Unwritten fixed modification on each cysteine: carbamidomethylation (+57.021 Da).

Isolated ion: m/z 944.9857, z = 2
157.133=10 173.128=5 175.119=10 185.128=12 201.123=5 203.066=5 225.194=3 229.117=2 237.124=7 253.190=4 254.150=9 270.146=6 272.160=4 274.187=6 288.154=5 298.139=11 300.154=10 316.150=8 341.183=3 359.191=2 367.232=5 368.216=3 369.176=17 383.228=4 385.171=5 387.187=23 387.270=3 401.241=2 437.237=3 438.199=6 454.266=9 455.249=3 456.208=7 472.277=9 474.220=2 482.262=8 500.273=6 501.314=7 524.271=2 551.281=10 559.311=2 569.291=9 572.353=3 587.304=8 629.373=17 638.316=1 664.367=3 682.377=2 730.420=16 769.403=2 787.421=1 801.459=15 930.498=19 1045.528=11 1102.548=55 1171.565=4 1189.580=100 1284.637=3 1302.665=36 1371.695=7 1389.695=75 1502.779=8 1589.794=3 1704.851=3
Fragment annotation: 175.119 (y(1)), 274.187 (y(2)), 387.270 (y(3)), 501.314 (y(4)), 572.353 (y(5)), 629.373 (y(6)), 730.420 (y(7)), 801.459 (y(8)), 930.498 (y(9)), 1045.528 (y(10)), 1102.548 (y(11)), 1189.580 (y(12)), 1302.665 (y(13)), 1389.695 (y(14)), 1502.779 (y(15)), 1704.851 (y(17)), 185.128 (b(2)), 300.154 (b(3)), 387.187 (b(4)), 500.273 (b(5)), 587.304 (b(6)), 787.421 (b(8)), 1171.565 (y(12)-H2O), 1371.695 (y(14)-H2O), 369.176 (b(4)-H2O), 482.262 (b(5)-H2O), 569.291 (b(6)-H2O), 682.377 (b(7)-H2O), 769.403 (b(8)-H2O), 157.133 (a(2)), 272.160 (a(3)), 359.191 (a(4)), 472.277 (a(5)), 559.311 (a(6)), 173.128 (int(SL-CO)), 201.123 (int(SL)), 203.066 (int(DS)), 229.117 (int(LD)), 270.146 (int(SLS-H2O)), 288.154 (int(SLS)), 298.139 (int(LDS-H2O)), 316.150 (int(LDS)), 401.241 (int(SLSL))
Candidate: ALDSLSLSGDEATGANIVR
Est. probability: 0.99
Runners-up: nothing close
Modified residues: none; Molecular formula: C78H133N23O31; Intensity explained: 86%; Bonds covered: 17 of 18; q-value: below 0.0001; Neutral mass: 1887.957 Da; Residues the ladder does not order: A1-L2

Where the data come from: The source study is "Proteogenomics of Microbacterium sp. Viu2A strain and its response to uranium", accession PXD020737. The sample originates from Microbacterium sp. Sample conditions: strain: Viu2A. The enzyme used for digestion was trypsin. Spectrometer: Q Exactive HF.